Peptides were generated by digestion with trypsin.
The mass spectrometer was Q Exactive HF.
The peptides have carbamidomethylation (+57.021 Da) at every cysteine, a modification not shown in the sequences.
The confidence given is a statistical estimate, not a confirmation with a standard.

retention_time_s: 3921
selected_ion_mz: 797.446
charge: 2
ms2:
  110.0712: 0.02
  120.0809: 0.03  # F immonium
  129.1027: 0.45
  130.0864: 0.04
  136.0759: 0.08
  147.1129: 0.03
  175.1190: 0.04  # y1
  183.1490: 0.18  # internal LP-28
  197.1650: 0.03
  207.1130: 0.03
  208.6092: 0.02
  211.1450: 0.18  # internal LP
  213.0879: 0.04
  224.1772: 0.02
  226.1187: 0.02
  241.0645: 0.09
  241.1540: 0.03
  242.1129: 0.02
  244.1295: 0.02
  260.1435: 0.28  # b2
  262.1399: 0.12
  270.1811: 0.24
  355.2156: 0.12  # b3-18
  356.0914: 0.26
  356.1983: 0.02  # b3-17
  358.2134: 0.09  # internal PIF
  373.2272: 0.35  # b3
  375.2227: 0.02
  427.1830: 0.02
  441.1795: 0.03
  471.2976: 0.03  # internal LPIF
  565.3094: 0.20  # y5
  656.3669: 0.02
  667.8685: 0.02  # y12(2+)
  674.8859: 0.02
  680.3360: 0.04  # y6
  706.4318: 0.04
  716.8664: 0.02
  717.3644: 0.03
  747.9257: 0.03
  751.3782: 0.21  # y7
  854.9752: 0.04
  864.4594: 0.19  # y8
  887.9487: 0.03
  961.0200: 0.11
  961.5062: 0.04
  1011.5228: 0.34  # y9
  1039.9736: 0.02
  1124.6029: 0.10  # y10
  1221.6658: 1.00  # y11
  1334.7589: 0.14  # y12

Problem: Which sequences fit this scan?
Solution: MKLPIFIADAFTAR [0.99]

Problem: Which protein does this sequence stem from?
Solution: Phenazine biosynthesis-like domain-containing protein (PBLD, P30039), residues 1 to 14.

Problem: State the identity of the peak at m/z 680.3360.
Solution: m/z 680.3360 is assigned as y6, that is, the last 6 residues (DAFTAR), charge 1+.

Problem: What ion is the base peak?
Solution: m/z 1221.6658 represents y11, namely the last 11 residues (PIFIADAFTAR), charge 1+.